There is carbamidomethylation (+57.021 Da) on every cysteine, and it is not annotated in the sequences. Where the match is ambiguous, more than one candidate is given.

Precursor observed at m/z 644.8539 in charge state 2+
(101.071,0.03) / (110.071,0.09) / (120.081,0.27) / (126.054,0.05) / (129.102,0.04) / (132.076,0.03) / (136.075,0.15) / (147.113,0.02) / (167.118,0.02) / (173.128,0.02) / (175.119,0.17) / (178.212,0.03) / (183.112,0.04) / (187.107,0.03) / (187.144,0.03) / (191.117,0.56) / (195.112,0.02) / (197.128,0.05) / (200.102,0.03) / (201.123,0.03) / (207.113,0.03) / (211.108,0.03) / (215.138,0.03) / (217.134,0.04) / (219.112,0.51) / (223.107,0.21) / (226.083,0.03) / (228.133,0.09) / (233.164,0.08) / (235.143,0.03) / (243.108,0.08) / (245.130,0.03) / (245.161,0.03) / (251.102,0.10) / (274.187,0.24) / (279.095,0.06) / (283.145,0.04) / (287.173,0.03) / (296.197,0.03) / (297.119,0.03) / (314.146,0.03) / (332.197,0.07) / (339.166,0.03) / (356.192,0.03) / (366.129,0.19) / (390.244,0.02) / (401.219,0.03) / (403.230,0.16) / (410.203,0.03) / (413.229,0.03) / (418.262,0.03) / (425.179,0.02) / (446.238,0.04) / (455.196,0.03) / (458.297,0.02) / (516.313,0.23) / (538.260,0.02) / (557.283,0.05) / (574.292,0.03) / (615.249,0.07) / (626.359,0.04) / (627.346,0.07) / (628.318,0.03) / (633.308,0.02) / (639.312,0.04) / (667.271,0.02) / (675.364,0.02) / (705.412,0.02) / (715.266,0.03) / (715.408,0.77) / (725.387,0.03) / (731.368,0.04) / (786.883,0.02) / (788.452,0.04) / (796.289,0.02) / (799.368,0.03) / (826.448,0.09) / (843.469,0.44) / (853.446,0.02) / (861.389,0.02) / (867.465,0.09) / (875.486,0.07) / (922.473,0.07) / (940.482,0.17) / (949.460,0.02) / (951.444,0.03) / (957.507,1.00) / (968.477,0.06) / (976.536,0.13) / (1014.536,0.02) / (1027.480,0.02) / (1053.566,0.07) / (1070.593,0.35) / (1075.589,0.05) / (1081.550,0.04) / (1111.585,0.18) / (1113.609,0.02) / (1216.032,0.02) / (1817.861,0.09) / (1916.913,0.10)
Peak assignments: 175.12 [y(1) +R], 274.19 [y(2) +V], 403.23 [y(3) +E], 516.31 [y(4) +I], 715.41 [y(6) +AQ], 843.47 [y(7) +Q], 957.51 [y(8) +N], 1070.59 [y(9) +L], 219.11 [b(2) +AF], 332.20 [b(3) +L], 446.24 [b(4) +N], 574.29 [b(5) +Q], 626.36 [y(5)-H2O], 627.35 [y(5)-NH3], 826.45 [y(7)-NH3], 413.23 [y(7)-H2O++], 940.48 [y(8)-NH3], 1053.57 [y(9)-NH3], 191.12 [a(2)], 200.10 [internal-QA], 228.13 [internal-LN], 243.11 [internal-NQ], 314.15 [internal-NQA], 356.19 [internal-LNQ], 101.07 [imm(Q)], 120.08 [imm(F)]
Top candidate: AFLNQAQIEVR
Confidence: 0.99
Modified residues: none; Calculated mass: 1287.6935 Da; Precursor error: -0.2 ppm; Explained intensity: 62%; Bonds covered: 8 of 10; Neutral mass: 1287.693 Da

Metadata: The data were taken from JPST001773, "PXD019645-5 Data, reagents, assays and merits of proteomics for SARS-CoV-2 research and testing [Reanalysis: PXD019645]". Enzyme used for proteolysis: trypsin. The mass spectrometer used for acquisition was Orbitrap Fusion Lumos.